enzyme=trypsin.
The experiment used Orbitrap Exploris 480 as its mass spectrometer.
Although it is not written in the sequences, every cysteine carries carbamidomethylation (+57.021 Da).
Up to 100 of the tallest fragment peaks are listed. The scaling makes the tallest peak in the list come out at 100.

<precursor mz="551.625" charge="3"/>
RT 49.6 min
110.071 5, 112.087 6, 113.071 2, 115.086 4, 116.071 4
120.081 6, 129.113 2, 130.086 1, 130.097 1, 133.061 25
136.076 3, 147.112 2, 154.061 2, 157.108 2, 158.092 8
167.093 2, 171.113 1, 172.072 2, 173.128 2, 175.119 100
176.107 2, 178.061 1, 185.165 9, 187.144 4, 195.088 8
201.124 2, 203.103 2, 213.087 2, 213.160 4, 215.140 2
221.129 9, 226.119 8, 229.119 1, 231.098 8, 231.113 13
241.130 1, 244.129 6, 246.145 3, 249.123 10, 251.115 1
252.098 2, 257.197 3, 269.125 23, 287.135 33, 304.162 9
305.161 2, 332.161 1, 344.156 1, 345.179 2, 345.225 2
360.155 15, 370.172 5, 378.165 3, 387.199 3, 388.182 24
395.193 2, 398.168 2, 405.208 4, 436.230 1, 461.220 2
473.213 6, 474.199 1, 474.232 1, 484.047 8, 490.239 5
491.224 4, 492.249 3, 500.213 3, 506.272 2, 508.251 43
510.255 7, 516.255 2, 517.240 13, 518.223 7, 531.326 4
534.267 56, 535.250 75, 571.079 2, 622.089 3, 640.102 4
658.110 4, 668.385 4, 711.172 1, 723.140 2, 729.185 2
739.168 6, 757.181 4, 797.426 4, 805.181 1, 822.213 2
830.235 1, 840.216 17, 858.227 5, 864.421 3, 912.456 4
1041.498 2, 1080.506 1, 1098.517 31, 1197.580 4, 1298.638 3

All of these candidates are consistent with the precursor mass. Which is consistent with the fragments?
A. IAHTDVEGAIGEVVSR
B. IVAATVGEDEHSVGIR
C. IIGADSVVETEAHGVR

(B)

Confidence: 99%
What each peak is: {"175.119": "y1", "345.225": "y3", "531.326": "y5", "668.385": "y6", "797.426": "y7", "912.456": "y8", "1041.498": "y9", "1098.517": "y10", "1197.580": "y11", "1298.638": "y12", "213.160": "b2", "157.108": "y1-H2O", "158.092": "y1-NH3", "1080.506": "y10-H2O", "185.165": "a2", "226.119": "internal AAT-H2O", "244.129": "internal AAT", "110.071": "H immonium", "112.087": "R-NH3 immonium", "129.113": "R immonium"}